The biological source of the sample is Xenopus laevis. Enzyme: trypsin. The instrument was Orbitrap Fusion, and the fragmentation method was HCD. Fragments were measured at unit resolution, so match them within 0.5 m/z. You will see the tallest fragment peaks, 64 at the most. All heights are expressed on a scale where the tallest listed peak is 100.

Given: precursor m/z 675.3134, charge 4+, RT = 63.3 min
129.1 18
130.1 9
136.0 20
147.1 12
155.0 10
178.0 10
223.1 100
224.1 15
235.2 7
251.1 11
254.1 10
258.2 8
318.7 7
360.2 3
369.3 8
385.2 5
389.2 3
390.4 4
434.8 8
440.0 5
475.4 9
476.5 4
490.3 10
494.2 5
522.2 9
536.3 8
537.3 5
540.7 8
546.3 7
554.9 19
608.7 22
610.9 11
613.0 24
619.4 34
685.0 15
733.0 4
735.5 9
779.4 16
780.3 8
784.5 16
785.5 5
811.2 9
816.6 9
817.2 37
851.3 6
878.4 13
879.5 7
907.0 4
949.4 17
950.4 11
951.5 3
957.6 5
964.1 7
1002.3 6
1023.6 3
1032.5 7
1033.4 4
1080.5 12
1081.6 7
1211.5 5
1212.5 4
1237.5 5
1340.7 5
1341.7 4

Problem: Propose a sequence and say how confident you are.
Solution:
1) SYPGVMHNTNQEEMMAVKDFLEK 99%

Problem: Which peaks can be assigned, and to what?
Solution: 147.1 -> y1 +K, 389.2 -> y3 +LE, 536.3 -> y4 +F, 779.4 -> y6 +KD, 390.4 -> y6++, 878.4 -> y7 +V, 949.4 -> y8 +A, 475.4 -> y8++, 1080.5 -> y9 +M, 540.7 -> y9++, 1340.7 -> y11 +EM, 907.0 -> y15++, 964.1 -> y16++ +N, 1032.5 -> y17++ +H, 784.5 -> y20+++ +GVM, 251.1 -> b2 +SY, 494.2 -> b9++, 129.1 -> y1-H2O, 258.2 -> y2-H2O, 1023.6 -> y17-H2O++, 223.1 -> a2, 735.5 -> y12++ or b13-H2O++, 136.0 -> immonium Y, 780.3 -> y6 M+1, 879.5 -> y7 M+1, 950.4 -> y8 M+1, 1081.6 -> y9 M+1, 1341.7 -> y11 M+1

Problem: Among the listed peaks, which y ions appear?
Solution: y1, y3, y4, y6, y7, y8, y9, y11, y15, y16, y17 and y20.

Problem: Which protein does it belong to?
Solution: palmitoyl-protein hydrolase (lypla2.L, A0A1L8HFY0), residues 204 to 226.

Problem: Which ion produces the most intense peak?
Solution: m/z 223.1, ion a2, the first 2 residues (SY), charge 1+, minus CO.